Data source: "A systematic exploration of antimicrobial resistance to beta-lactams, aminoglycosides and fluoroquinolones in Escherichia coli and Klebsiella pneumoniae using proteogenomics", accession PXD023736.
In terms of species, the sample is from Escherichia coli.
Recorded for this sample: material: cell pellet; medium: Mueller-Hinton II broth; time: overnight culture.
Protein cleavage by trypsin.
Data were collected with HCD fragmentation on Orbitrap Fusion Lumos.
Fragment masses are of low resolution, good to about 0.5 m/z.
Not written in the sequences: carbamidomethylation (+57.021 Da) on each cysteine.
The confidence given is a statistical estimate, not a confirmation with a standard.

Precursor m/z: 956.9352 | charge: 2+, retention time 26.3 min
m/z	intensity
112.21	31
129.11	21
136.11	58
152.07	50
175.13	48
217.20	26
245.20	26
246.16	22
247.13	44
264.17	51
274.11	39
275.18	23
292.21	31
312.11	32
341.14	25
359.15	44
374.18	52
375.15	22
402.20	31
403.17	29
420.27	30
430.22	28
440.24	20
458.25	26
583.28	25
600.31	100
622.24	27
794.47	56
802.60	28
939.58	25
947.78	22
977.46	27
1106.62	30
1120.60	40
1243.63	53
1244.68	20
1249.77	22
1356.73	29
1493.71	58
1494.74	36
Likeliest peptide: QYQPFEYYGHPQAER
Conf.: 99%
Mods: none
Molecular formula: C88H117N23O26
Precursor mass error: +1.0 ppm
Matched intensity: 50%
Bond coverage: 7 of 14
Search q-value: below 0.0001
From protein: Probable pyruvate-flavodoxin oxidoreductase (ydbK, P52647)
Position in protein: 253-267
Order taken from the database: Q1-Y2, P4-F5, G9-H10, P11-E14
Assignments: [(600.31, "y5"), (136.11, "imm(Y)"), (1493.71, "y12"), (794.47, "y7"), (264.17, "a2"), (175.13, "y1"), (1120.60, "y9"), (274.11, "b2-H2O"), (1494.74, "y12 iso1"), (292.21, "b2"), (402.20, "b3-H2O"), (420.27, "b3"), (802.60, "y13-H2O²⁺"), (939.58, "y8-H2O or b7-NH3"), (583.28, "y5-NH3"), (1249.77, "y10"), (947.78, "precursor-H2O²⁺")]